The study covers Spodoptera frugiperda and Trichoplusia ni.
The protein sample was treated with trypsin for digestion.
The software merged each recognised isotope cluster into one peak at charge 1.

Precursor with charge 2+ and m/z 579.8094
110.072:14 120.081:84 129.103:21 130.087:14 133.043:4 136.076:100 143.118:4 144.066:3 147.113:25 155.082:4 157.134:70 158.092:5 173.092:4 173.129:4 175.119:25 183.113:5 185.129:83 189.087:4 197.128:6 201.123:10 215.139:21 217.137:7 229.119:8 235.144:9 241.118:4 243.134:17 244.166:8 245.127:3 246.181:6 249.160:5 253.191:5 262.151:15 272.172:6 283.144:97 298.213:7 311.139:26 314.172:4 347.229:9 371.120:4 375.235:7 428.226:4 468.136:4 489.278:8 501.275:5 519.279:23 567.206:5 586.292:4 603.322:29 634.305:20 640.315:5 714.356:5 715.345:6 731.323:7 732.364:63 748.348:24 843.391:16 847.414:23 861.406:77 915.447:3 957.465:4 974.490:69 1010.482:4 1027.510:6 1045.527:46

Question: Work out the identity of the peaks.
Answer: 175.119: y1+ +R, 262.151: y2+ +S, 375.235: y3+ +L, 489.278: y4+ +N, 603.322: y5+ +N, 732.364: y6+ +E, 861.406: y7+ +E, 974.490: y8+ +L, 1045.527: y9+ +A, 185.129: b2+ +IA, 298.213: b3+ +L, 158.092: y1-NH3+, 245.127: y2-NH3+, 586.292: y5-NH3+, 714.356: y6-H2O+, 843.391: y7-H2O+, 957.465: y8-NH3+, 1027.510: y9-H2O+, 157.134: a2+, 173.129: internal LS-CO, 183.113: internal LS-H2O, 201.123: internal LS, 215.139: internal LE-CO, 243.134: internal LE, 314.172: internal ALE

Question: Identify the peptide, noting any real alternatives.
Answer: IALEENNLSR
Certainty: 99%

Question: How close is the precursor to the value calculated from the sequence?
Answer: The calculated m/z is 579.8093, so the error is +0.2 ppm.

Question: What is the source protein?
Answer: E3 SUMO-protein ligase RanBP2 (LOC118263103, A0A9R0EG43, Spodoptera frugiperda), residues 691 to 700 (other genes whose proteins hold it: 1).

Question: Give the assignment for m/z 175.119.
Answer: m/z 175.119 corresponds to y1+, i.e. the last residue (R), charge 1+.

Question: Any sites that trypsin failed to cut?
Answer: No site was missed.